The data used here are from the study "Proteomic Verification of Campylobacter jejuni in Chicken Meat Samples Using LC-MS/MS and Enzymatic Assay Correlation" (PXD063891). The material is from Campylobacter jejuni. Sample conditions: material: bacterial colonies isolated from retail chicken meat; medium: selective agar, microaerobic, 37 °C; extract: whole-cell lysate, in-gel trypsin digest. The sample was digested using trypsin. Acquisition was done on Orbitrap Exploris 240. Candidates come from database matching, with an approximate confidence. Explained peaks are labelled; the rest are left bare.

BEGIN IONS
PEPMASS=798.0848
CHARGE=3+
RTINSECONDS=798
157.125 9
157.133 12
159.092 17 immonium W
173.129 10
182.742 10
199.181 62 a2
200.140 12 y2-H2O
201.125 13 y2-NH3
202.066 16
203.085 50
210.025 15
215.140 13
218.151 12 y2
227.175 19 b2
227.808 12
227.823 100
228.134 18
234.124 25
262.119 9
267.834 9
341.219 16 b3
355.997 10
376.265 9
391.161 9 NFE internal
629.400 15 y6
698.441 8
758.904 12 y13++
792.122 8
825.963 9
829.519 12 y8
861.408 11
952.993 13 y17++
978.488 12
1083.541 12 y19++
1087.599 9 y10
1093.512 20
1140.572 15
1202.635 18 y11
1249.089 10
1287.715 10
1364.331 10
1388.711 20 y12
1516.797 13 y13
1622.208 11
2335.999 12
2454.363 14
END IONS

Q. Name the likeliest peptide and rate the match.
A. ILNFESATKWDEESILNALAK - secure

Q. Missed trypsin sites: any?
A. 1, after K9.

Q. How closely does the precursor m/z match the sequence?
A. Theoretical m/z 798.0847; mass error +0.2 ppm.